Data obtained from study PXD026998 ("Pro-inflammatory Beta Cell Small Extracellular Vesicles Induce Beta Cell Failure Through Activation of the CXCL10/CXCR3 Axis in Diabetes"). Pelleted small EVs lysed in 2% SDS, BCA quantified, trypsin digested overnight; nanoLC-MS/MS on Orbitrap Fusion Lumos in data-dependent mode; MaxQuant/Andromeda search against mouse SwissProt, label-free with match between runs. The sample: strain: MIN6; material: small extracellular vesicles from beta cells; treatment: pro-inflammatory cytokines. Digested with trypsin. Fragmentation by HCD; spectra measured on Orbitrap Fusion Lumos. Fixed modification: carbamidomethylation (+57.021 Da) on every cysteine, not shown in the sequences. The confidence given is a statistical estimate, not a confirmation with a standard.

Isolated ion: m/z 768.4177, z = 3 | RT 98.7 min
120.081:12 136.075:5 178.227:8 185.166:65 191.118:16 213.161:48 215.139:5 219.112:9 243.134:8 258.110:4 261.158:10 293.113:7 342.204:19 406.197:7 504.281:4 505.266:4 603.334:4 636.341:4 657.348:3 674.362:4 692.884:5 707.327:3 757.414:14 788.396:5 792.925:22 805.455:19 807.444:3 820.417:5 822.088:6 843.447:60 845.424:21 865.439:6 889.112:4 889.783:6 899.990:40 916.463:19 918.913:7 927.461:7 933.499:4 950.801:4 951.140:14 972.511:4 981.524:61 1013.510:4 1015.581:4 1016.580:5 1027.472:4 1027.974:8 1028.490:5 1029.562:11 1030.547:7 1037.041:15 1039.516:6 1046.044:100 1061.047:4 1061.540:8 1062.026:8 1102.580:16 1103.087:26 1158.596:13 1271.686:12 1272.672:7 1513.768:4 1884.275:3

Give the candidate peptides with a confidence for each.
{"VLEYLTAEILELAGNAARDNK": "firm"}

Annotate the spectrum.
y2: 261.16
y6: 674.36
y8: 845.42
y9: 916.46
y11: 1158.60
y12: 1271.69
y12 2+: 636.34
y13 2+: 692.88
y14 2+: 757.41
y15 2+: 792.93
y16 2+: 843.45
y17 2+: 899.99
y18 2+: 981.52
y19 2+: 1046.04
y20 2+: 1102.58
b2: 213.16
b3: 342.20
b4: 505.27
y18-H2O 2+: 972.51
y19-H2O 2+: 1037.04
a2: 185.17
int. LT: 215.14
int. LE: 243.13
int. EY: 293.11
int. LEY: 406.20
imm(Y): 136.08
y20 2+ isotope: 1103.09